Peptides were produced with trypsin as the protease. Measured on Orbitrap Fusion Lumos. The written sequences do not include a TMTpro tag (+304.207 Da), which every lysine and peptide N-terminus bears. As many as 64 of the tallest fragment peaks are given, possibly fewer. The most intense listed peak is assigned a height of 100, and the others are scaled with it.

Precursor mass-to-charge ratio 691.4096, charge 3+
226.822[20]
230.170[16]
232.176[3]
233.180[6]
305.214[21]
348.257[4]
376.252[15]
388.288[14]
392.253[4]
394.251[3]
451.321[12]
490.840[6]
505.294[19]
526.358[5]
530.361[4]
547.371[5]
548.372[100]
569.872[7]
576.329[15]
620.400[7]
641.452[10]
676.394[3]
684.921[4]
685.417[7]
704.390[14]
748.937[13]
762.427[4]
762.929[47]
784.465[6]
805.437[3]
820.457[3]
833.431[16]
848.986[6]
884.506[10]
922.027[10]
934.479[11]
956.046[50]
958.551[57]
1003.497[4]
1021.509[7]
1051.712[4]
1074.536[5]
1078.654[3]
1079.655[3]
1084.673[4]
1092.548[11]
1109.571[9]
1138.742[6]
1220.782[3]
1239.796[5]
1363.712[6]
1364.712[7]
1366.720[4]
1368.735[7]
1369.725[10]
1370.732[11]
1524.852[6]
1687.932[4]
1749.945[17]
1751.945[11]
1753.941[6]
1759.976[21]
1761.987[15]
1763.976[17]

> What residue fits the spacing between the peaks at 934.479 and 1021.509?
The gap amounts to 87.030; the matching residue is serine (S) at residue mass 87.032.

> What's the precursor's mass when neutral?
It comes to 2071.207 Da, via (m/z − 1.00728) × 3.

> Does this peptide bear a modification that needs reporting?
No modification to report.

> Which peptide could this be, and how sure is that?
1. AEAQETSAKPK (confident)

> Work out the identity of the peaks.
whole tag at 305.214, a1 at 348.257, b1 at 376.252, y1 at 451.321, y3(2+) at 490.840, b2 at 505.294, y4(2+) at 526.358, y2-H2O at 530.361, y2 at 548.372, y5(2+) at 569.872, b3 at 576.329, y6(2+) at 620.400, a4 at 676.394, y7(2+) at 684.921, b4 at 704.390, b9(2+) at 762.929, y9(2+) at 784.465, a5 at 805.437, b5 at 833.431, y10(2+) at 848.986, b6 at 934.479, b7-H2O at 1003.497, b7 at 1021.509, y4 at 1051.712, b8-H2O at 1074.536, b8 at 1092.548, y5 at 1138.742, y6 at 1239.796, b9 at 1524.852

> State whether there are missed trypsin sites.
Zero.

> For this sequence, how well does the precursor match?
Error -1.2 ppm vs. calculated m/z 691.4104.